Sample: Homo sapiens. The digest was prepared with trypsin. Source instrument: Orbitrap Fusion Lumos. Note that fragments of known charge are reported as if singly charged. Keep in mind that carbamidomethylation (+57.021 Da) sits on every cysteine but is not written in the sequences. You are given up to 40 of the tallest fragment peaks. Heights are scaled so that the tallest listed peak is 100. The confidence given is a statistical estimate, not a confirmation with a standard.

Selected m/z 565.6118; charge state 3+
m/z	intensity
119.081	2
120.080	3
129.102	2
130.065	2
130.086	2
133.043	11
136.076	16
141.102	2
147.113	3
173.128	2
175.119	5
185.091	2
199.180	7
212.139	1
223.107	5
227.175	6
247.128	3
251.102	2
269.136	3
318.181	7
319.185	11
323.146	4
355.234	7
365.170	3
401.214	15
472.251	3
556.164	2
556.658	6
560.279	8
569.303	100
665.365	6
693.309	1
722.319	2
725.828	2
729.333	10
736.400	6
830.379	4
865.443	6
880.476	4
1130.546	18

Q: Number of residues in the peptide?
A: The peptide has 14 residues.

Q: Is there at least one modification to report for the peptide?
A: No, none.

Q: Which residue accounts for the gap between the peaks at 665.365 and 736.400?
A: With a residue mass of 71.037, alanine (A) matches the gap of 71.035.

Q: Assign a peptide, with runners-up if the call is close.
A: LLQFYAETCPAPER, probability 0.99

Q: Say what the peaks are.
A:
120.080 F immonium
133.043 C(cam) immonium
136.076 Y immonium
175.119 y1
199.180 a2
227.175 b2
355.234 b3
365.170 y6^2+
401.214 y3
472.251 y4
569.303 y5
665.365 b5
725.828 y12-H2O^2+
729.333 y6
736.400 b6
830.379 y7
865.443 b7

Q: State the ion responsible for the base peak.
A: The peak at m/z 569.303 is assigned to y5, which represents the last 5 residues (PAPER), charge 1+.